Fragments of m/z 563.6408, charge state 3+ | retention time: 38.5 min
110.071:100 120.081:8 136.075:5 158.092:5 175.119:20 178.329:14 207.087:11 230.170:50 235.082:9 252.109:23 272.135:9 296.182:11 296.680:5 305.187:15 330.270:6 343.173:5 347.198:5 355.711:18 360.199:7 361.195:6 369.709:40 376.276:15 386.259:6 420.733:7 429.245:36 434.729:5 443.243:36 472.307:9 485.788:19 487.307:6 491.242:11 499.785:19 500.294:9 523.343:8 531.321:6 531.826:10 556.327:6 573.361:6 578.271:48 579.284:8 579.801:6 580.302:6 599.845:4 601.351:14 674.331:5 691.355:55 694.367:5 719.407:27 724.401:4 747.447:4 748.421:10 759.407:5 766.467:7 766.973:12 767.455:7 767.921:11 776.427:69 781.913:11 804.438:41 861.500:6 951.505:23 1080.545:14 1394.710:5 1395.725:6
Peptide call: HNK[+229.1629]EFLLSMANR
Confidence in the match: 99%
Modified residues: a TMT 6/10/11-plex tag on K3; Elemental formula: C71[13C]4H122N21[15N]O20S; Theoretical neutral mass: 1687.9031 Da; Precursor mass error: -1.5 ppm; Explained intensity: 72%; From protein: Peptidyl-prolyl cis-trans isomerase G (PPIG, Q13427); Residues: 104-115; Taxon: Homo sapiens
Ion assignments: {"H immonium": 110.071, "F immonium": 120.081, "y1-NH3+": 158.092, "y1+": 175.119, "tag ion": 230.170, "b2-NH3+": 235.082, "b2+": 252.109, "y2-NH3+": 272.135, "b3-H2O++": 296.182, "b3++": 305.187, "y3-NH3+": 343.173, "y3+": 360.199, "b4-NH3++": 361.195, "b4++": 369.709, "b5-NH3++": 434.729, "b5++": 443.243, "internal NK[+229.1629]": 472.307, "internal K[+229.1629]E": 487.307, "y4+": 491.242, "b6++": 499.785, "b7++": 556.327, "y5+": 578.271, "b8++": 599.845, "internal NK[+229.1629]E": 601.351, "y6-NH3+": 674.331, "y6+": 691.355, "y10++": 719.407, "internal NK[+229.1629]EF": 748.421, "y11-NH3++": 767.921, "y11++": 776.427, "y7+": 804.438, "y8+": 951.505, "y9+": 1080.545}

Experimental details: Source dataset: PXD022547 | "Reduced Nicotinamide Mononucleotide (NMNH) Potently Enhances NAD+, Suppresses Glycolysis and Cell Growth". This one is from Homo sapiens. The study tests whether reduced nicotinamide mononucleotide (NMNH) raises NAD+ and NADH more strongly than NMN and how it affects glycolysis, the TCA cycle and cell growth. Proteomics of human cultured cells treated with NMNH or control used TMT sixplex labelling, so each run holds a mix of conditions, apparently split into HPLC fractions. For digestion, trypsin was used. The instrument was Orbitrap Fusion Lumos, and the fragmentation method was HCD.